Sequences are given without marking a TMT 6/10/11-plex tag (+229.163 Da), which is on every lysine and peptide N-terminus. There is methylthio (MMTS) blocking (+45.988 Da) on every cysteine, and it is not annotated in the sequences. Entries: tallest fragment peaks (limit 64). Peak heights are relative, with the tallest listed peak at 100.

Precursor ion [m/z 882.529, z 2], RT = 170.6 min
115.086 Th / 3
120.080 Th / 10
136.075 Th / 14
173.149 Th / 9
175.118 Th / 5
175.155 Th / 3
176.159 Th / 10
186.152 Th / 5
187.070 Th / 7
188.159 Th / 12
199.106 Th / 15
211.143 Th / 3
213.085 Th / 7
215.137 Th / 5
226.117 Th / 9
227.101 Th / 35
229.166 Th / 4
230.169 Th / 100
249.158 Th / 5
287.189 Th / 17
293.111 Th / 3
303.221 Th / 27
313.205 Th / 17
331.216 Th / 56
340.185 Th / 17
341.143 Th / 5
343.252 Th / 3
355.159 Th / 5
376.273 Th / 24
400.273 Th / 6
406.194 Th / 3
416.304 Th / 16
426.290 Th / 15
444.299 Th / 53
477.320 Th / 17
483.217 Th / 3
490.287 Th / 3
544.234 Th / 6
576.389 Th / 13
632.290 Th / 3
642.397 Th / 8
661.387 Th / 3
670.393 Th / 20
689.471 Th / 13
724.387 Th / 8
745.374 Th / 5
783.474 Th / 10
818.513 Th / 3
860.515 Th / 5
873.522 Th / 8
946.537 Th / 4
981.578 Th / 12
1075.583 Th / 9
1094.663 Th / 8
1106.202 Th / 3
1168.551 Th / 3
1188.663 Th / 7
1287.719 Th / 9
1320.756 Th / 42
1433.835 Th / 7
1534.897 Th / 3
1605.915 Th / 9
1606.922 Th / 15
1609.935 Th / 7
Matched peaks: 376.273 = y1 +K; 477.320 = y2 +T; 576.389 = y3 +V; 689.471 = y4 +L; 818.513 = y5 +E; 981.578 = y6 +Y; 1094.663 = y7 +L; 1320.756 = y9 +PE; 1433.835 = y10 +L; 331.216 = b1 +T; 444.299 = b2 +L; 670.393 = b4 +PE; 783.474 = b5 +L; 946.537 = b6 +Y; 1075.583 = b7 +E; 1188.663 = b8 +L; 426.290 = b2-H2O; 303.221 = a1; 416.304 = a2; 642.397 = a4; 873.522 = parent-H2O²⁺; 199.106 = internal PE-CO; 211.143 = internal LP; 227.101 = internal PE; 293.111 = internal YE; 340.185 = internal LPE; 406.194 = internal ELY; 632.290 = internal PELYE; 745.374 = internal PELYEL; 136.075 = imm Y; 230.169 = tag ion
Call: TLPELYELVTK
Match probability: 99%
Mods: only the fixed ones
Molecular formula: C77[13C]8H140N14[15N]2O23
Intensity explained: 72%
Bonds covered: 9 of 10
Species: Rattus norvegicus
Precursor neutral mass: 1763.043 Da

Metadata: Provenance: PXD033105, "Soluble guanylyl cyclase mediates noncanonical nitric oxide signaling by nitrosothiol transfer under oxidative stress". Organisms in this study: Mus musculus and Rattus norvegicus. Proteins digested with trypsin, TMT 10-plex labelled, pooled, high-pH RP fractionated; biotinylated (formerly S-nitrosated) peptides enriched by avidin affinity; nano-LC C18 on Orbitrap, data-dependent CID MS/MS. Protein digestion was performed with trypsin. Source instrument: Q Exactive HF.